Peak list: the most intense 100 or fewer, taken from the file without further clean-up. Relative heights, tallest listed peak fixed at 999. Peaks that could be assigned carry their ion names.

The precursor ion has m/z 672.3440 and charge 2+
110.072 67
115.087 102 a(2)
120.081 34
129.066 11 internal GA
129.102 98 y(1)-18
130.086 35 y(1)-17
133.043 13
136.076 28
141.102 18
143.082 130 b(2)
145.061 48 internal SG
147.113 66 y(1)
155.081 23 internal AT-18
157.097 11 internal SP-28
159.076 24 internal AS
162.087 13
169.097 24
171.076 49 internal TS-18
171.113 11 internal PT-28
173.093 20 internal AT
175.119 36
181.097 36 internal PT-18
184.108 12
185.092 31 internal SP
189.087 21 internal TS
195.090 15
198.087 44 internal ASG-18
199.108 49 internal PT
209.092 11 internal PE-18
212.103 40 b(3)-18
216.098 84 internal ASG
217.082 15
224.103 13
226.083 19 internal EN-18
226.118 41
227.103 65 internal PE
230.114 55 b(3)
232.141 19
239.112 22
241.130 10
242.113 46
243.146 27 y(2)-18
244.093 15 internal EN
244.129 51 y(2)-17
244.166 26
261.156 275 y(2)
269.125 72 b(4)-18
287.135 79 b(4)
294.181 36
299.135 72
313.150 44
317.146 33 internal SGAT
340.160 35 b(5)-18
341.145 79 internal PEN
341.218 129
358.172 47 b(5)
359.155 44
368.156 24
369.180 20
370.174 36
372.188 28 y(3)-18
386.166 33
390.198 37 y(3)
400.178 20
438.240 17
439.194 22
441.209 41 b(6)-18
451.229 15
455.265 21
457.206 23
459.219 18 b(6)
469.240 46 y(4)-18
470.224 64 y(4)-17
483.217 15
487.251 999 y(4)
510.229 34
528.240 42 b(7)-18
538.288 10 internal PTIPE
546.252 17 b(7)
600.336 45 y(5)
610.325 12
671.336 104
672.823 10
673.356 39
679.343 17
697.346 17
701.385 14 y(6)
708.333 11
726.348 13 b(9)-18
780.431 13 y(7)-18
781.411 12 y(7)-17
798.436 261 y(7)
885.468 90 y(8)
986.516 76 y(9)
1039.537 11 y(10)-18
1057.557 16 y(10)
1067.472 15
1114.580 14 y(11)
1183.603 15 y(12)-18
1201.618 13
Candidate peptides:
* AASGATSPTIPENK: 99%
Mods: none; Cleavages seen: 12 of 13; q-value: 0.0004; Order not shown by the fragments: none

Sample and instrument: Organisms in this study: Spodoptera frugiperda and Trichoplusia ni. Conditions of this sample: strain: Sf21; material: cells; extract: tryptic peptides, high pH reversed-phase prefractionated; method: MaxQuant Andromeda peak list, HCD FTMS. The digesting enzyme was trypsin. Fragment m/z values are singly charged equivalents where a charge could be assigned, and as recorded otherwise.